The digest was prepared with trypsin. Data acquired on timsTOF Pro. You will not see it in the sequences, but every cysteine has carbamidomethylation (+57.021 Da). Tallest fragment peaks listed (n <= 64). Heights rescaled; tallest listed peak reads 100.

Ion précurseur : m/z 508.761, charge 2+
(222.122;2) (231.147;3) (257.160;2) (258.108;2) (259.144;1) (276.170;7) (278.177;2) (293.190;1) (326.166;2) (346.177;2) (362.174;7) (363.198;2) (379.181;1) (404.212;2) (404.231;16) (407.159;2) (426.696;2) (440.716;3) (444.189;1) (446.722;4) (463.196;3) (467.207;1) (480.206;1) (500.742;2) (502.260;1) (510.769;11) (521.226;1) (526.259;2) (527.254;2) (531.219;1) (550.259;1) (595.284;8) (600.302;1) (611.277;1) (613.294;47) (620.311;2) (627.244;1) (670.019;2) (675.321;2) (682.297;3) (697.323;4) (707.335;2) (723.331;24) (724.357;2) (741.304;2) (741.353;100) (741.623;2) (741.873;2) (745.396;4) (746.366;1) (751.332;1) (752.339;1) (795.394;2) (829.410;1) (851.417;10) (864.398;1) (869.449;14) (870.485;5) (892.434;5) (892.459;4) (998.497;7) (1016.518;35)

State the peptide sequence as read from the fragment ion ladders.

The precursor is at m/z 508.761, its charge is 2+, and its neutral mass is 1015.507 Da.

y ladder, starting at 19.018 for water plus a proton, read from the C-terminus:
y(n) 363.198: +344.180 = residues not identified by this step
y(n) 526.259: +163.061 = Y
y(n) 613.294: +87.035 = S
y(n) 741.353: +128.059 = Q
y(n) 869.449: +128.096 = K
Last y ion to whole peptide (MH+): 147.07 = F

b ions, from the N-terminus, starting at a proton (1.007):
b2 276.170: +275.163 = tentatively F + K, order unknown
b3 404.231: +128.061 = Q

From these steps alone: FKQSY<gap 344.180>.

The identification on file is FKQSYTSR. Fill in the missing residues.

TSR accounts for the 344.180 gap (calc. 344.181).
The whole peptide comes to 1015.509 Da, against 1015.507 measured.

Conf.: 0.99
Fragment matches:
257.160,int(KQ)
259.144,b2-NH3
276.170,b2
346.177,y3-NH3
362.174,y6-H2O++
363.198,y3
404.231,b3
480.206,int(QSYT)
526.259,y4
595.284,y5-H2O
613.294,y5
741.353,y6
869.449,y7
1016.518,prec